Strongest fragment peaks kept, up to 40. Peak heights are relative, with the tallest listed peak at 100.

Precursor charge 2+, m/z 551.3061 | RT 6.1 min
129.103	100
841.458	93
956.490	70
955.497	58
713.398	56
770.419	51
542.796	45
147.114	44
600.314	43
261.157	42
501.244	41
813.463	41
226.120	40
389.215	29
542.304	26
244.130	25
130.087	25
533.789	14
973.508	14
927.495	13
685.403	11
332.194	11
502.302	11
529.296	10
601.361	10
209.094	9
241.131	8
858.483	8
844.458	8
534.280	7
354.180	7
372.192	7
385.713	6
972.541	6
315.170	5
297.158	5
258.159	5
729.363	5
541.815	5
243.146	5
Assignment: TRQDVLGANK - 99%
Elemental formula: C45H80N16O16; Calculated mass: 1100.5938 Da; Mass error: +3.5 ppm; Bonds covered: 7 of 9; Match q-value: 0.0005; Protein match: Glycoside hydrolase superfamily (DEACI_0510, A0A8S0XAI4); Position in protein: 48-57; Measured neutral mass: 1100.598 Da; Cleavage: one end was not made by the enzyme
Fragment assignments: y1 = 147.114, y2 = 261.157, y3 = 332.194, y4 = 389.215, y5 = 502.302, y8 = 844.458, b2 = 258.159, b4 = 501.244, b5 = 600.314, b6 = 713.398, b7 = 770.419, b7(2+) = 385.713, b8 = 841.458, b9 = 955.497, y1-H2O = 129.103, y1-NH3 = 130.087, y2-H2O = 243.146, y2-NH3 = 244.130, y3-NH3 = 315.170, y4-NH3 = 372.192, b2-NH3 = 241.131, a6 = 685.403, a8 = 813.463, prec-H2O(2+) = 542.304, prec-NH3(2+) = 542.796

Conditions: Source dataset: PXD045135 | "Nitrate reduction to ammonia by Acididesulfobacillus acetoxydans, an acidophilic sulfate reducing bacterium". Sample: Acididesulfobacillus acetoxydans. Sample conditions: strain: DSM 29876; material: cells; medium: anoxic basal medium with glycerol and yeast extract; time: mid-exponential phase; treatment: sulfate as electron acceptor (20 mM sulfate). Proteolysis: trypsin. Acquired on Orbitrap Exploris 480 with HCD.